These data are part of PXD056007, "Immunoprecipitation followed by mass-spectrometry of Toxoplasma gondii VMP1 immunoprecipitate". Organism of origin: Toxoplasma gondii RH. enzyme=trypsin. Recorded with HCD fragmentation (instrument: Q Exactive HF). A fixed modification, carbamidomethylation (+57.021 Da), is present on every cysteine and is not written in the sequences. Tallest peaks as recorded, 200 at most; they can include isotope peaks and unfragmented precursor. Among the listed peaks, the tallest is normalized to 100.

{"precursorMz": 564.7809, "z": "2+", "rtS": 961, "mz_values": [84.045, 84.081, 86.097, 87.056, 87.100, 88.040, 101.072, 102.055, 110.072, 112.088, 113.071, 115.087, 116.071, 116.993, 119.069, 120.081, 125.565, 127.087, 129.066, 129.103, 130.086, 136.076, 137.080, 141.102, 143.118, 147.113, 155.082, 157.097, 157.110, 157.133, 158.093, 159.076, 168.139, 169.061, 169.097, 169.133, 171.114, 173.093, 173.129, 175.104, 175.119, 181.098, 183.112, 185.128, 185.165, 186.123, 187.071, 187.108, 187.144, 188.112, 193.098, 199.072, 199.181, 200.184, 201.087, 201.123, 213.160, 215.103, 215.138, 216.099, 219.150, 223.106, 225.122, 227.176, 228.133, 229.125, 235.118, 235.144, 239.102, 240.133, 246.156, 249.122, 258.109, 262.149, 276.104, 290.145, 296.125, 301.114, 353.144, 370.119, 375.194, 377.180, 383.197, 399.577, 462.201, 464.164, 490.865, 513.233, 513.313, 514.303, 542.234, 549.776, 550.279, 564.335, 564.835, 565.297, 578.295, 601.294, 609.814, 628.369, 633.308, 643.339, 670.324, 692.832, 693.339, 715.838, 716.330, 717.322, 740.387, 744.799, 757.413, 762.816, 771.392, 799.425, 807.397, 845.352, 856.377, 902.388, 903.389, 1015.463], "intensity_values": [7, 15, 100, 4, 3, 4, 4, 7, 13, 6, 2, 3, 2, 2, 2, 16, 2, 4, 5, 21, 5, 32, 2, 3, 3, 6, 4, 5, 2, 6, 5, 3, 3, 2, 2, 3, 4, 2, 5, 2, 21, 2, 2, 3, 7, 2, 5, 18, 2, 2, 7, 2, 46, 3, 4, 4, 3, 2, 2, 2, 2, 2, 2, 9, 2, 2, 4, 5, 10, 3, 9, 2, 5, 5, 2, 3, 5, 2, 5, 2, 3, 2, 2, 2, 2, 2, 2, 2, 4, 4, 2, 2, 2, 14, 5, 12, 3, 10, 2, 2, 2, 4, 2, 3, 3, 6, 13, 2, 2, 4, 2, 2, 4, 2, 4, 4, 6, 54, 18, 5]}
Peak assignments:
imm(E-18) 84.045
imm(L/I) 86.097
imm(L/I) isotope 87.100
imm(E) 102.055
imm(R-17) 112.088
internal-LG-28 143.118
y1-18 157.110
y1-17 158.093
internal-GE-28 159.076
internal-GE-18 169.061
internal-LG 171.114
internal-EA-28 173.093
y1 175.119
internal-GE 187.071
a2 199.181
a2 isotope 200.184
internal-EA 201.087
b2 227.176
y2 246.156
y3 375.194
y5 601.294
y6 716.330
y7 845.352
y8 902.388
y8 isotope 903.389
y9 1015.463
Ranking:
1. LLGES(+27.99)PEEAR 0.90
Modifications: formylation on S5
Matched intensity: 46%
Cleavages seen: 8 of 9
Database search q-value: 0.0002
Order not shown by the fragments: P6-E7